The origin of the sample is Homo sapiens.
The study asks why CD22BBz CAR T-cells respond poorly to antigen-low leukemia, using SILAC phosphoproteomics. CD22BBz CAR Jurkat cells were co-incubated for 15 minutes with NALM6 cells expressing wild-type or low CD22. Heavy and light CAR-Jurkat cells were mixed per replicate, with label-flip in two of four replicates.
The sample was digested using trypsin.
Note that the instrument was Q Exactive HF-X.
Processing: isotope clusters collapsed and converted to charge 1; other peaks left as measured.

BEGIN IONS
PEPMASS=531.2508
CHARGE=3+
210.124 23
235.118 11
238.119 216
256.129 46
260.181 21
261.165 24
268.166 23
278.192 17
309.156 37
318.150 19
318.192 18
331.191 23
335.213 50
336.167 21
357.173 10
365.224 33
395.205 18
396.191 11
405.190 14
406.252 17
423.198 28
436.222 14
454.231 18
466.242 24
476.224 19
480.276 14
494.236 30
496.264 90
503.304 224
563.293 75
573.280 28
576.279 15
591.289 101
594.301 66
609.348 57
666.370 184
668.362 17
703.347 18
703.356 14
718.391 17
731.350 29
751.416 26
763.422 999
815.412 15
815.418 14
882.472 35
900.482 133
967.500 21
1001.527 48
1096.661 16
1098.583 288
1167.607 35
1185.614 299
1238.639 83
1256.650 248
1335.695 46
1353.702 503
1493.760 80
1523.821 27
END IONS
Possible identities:
1) S(ph)APASPTHPGLMSPR(+6) (weak)
2) SAPAS(ph)PTHPGLMSPR(+6) (weak)
The peaks do not settle the modification site.
Protein: Forkhead box protein K1 (FOXK1, P85037)
Species: Homo sapiens
Observed mass: 1590.731 Da
Peak assignments for the leading candidate: internal-HP at 235.118, b3-H3PO4 at 238.119, internal-PAS at 256.129, y2-H2O at 260.181, y2-NH3 at 261.165, internal-PGL at 268.166, y2 at 278.192, b4-H3PO4 at 309.156, internal-PTH at 336.167, y3 at 365.224, b5-H3PO4 at 396.191, internal-SPTH at 423.198, internal-PASPT at 454.231, y4 at 496.264, internal-PASPTH at 591.289, y5 at 609.348, y6 at 666.370, b8-H3PO4 at 731.350, y7 at 763.422, y8-H2O at 882.472, y8 at 900.482, y9 at 1001.527, y10 at 1098.583, y11-H2O at 1167.607, y11 at 1185.614, y12-H2O at 1238.639, y12 at 1256.650, y13-H2O at 1335.695, y13 at 1353.702